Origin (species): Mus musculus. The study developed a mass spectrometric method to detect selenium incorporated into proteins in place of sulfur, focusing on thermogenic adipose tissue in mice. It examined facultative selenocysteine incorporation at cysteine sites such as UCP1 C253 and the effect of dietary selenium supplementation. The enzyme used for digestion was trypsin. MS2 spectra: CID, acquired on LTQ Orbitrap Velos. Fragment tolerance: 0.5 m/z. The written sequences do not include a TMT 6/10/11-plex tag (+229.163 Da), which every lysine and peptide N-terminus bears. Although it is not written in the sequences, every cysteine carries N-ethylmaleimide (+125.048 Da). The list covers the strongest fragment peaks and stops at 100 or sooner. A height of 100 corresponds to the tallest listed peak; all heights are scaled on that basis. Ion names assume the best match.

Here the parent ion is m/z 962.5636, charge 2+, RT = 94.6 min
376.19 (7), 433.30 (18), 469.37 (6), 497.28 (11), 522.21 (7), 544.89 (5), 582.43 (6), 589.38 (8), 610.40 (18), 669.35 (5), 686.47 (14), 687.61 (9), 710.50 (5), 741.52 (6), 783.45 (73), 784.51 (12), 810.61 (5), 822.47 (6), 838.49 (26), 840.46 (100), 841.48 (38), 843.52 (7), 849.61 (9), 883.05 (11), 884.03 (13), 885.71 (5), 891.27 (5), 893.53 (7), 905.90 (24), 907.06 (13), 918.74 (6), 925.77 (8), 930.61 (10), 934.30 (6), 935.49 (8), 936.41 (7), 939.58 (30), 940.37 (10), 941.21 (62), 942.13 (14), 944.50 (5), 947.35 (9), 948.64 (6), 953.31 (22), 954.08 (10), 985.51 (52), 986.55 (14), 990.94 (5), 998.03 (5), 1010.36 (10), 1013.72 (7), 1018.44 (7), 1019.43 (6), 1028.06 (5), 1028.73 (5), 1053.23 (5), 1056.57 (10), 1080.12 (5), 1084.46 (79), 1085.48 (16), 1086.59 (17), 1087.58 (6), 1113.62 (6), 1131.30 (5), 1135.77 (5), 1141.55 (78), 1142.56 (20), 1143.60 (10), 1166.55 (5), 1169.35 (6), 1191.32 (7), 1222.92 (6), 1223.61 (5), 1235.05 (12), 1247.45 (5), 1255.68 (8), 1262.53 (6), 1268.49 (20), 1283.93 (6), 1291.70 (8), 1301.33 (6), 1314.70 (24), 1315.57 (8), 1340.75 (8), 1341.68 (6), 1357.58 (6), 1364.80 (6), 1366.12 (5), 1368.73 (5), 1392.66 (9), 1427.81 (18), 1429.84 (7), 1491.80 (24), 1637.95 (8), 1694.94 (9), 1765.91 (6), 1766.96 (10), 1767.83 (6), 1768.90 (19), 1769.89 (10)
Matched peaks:
ion	m/z
y7	840.46
b7	1084.46
b8	1141.55
y6	783.45
b6	985.51
y7 isotope	841.48
y8	939.58
b5	838.49
y10	1314.70
b12	1491.80
b8 isotope	1142.56
y2	433.30
y11	1427.81
b4	610.40
y9	1086.59
b7 isotope	1085.48
b6 isotope	986.55
y5	686.47
y6 isotope	784.51
b3	497.28
a7	1056.57
b11	1392.66
y13	1637.95
y10 isotope	1315.57
y4	589.38
y1	376.19
a4	582.43
y7-H2O	822.47
y9 isotope	1087.58
a11	1364.80
a3	469.37
a8	1113.62
y5-NH3	669.35
Likeliest peptide: GPILCFVGPPGVGK
Est. probability: 0.99
Molecular formula: C85[13C]8H148N18[15N]2O21S
Calculated mass: 1923.1058 Da
Mass error: +3.6 ppm
Explained intensity: 57%
Cleavages seen: 12 of 13
Taxon: Mus musculus
Observed mass: 1923.113 Da